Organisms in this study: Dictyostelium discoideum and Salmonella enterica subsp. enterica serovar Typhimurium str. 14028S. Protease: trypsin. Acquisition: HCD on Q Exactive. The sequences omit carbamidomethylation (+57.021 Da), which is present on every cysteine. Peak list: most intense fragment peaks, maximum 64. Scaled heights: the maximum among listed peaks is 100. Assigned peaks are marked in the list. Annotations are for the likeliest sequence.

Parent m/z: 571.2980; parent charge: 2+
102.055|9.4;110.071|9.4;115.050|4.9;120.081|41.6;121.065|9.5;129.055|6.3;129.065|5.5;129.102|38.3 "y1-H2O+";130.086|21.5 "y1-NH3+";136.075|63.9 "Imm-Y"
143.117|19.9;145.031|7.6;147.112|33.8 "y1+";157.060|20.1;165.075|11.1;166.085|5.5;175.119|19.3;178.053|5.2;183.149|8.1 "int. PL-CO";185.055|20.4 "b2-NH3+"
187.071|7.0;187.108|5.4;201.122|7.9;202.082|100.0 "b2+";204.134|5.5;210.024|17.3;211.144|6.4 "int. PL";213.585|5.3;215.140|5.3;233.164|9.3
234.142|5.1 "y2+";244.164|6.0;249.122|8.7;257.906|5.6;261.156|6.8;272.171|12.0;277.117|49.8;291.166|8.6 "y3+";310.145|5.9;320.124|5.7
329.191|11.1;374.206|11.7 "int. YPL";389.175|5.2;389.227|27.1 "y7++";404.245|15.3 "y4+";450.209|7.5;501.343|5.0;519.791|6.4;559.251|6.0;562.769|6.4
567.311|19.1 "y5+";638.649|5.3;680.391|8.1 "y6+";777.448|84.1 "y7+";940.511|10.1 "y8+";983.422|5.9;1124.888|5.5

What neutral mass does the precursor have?
Evaluating 2 × (m/z − 1.00728) gives 1140.581 Da.

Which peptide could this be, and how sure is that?
  SNYPLYLGSK | 99%

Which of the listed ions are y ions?
y1, y2, y3, y4, y5, y6, y7 and y8.